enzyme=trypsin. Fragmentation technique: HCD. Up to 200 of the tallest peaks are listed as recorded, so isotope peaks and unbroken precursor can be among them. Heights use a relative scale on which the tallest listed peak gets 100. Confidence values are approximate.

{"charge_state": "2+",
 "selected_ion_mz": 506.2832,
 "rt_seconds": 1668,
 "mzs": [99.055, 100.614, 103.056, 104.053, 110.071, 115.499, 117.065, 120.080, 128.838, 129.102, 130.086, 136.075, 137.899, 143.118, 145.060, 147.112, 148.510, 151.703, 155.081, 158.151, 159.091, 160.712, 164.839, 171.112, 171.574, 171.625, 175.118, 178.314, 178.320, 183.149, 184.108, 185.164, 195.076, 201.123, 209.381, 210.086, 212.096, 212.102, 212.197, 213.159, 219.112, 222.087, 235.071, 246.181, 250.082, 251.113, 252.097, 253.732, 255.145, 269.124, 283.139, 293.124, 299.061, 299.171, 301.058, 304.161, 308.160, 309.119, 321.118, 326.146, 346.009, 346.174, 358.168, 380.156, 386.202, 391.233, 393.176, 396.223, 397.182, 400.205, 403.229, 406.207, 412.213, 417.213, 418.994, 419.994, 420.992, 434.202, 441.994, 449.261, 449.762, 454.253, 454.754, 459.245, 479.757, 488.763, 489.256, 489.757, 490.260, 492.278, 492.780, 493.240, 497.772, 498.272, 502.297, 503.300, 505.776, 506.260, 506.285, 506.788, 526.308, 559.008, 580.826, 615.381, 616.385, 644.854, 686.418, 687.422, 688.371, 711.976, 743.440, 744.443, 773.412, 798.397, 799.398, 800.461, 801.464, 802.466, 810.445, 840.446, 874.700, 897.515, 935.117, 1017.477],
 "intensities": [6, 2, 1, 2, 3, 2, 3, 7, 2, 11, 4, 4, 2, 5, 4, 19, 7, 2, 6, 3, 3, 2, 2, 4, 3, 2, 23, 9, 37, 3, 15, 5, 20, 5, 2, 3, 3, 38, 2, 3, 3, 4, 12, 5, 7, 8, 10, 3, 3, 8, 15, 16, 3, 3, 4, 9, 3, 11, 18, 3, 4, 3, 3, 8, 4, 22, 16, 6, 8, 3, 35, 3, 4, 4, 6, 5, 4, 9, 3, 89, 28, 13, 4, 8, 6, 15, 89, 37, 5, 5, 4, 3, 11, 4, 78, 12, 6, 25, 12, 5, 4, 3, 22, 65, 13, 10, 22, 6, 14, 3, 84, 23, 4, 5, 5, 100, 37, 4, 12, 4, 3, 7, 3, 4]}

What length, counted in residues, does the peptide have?
Peptide length = 10 residues.

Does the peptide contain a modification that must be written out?
No, none.

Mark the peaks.
800.461 y8 | 449.261 y9++ | 743.440 y7 | 502.297 y4 | 615.381 y5 | 212.102 b2 | 801.464 y8 isotope | 403.229 y3 | 449.762 y9++ isotope | 744.443 y7 isotope | 175.118 y1 | 686.418 y6 | 195.076 b2-NH3 | 184.108 a2 | 283.139 internal PGGA | 616.385 y5 isotope | 506.285 prec++ | 503.300 y4 isotope | 497.772 prec-NH3++ | 309.119 b4-NH3 | 252.097 b3-NH3 | 304.161 y2 | 269.124 b3 | 251.113 b3-H2O | 397.182 b5 | 380.156 b5-NH3 | 897.515 y9 | 155.081 internal PG | 396.223 internal PGGAI | 687.422 y6 isotope | 185.164 internal IV-CO | 506.788 prec++ isotope | 498.272 prec-NH3++ isotope | 386.202 y3-NH3 | 802.466 y8 2nd isotope | 299.171 internal GGAI | 326.146 b4 | 493.240 b6-NH3 | 213.159 internal IV

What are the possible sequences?
  NPGGAIVVER (99%)

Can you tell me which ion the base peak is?
mz=800.461; ion=y8; description=the last 8 residues (GGAIVVER), charge 1+

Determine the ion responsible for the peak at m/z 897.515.
Identity of m/z 897.515: y9 - the last 9 residues (PGGAIVVER), charge 1+.